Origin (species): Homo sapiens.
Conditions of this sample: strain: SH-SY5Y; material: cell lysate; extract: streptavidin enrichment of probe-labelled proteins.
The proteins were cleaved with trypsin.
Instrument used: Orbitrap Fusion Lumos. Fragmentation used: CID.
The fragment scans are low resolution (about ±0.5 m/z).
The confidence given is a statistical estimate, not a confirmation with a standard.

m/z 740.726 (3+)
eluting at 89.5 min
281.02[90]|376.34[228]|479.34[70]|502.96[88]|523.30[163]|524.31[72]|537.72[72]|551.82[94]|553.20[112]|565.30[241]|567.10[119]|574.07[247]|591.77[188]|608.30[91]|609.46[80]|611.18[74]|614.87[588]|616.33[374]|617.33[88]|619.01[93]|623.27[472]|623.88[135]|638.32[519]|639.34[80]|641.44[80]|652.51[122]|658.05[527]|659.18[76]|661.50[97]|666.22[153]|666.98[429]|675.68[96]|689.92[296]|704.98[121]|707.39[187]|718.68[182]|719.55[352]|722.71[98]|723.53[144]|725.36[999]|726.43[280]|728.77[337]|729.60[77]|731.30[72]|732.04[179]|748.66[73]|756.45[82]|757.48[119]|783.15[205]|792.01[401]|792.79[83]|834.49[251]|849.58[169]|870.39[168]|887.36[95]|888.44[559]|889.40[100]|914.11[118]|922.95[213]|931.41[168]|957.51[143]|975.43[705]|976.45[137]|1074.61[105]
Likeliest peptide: K[TMT6plex]NEGVIEFVSYSDM[Oxidation]K[TMT6plex]
Est. probability: 95%
Could also be: [TMT6plex]-KNEGVIEFVSYSDM[Oxidation]K[TMT6plex] (5%)
Modified residues: a TMT 6/10/11-plex tag on K1, oxidation on M14 and a TMT 6/10/11-plex tag on K15
Formula: C93[13C]8H160N20[15N]2O31S
Calculated mass: 2219.1550 Da
Explained intensity: 57%
Species: Homo sapiens
Neutral mass: 2219.156 Da
Order not shown by the fragments: K1-V5
Assigned peaks (best match):
m/z 725.36: y(4)
m/z 975.43: y(6)
m/z 888.44: y(5)
m/z 658.05: b(10)-H2O^2+
m/z 638.32: y(3)
m/z 623.27: b(9)^2+
m/z 666.98: b(10)^2+
m/z 792.01: b(12)^2+
m/z 726.43: y(4) M+1
m/z 574.07: b(8)^2+
m/z 376.34: y(1)
m/z 922.95: b(14)^2+ or y(14)-H2O^2+
m/z 707.39: y(4)-H2O
m/z 849.58: b(13)^2+
m/z 870.39: y(5)-H2O or b(6)
m/z 523.30: y(2)
m/z 723.53: y(10)-H2O^2+
m/z 976.45: y(6) M+1
m/z 757.48: b(5)
m/z 914.11: b(14)-H2O^2+
m/z 1074.61: y(7)
m/z 889.40: y(5) M+1
m/z 675.68: y(9)^2+
m/z 639.34: y(3) M+1
m/z 611.18: y(8)^2+
m/z 748.66: b(11)^2+
m/z 524.31: y(2) M+1
m/z 537.72: y(7)^2+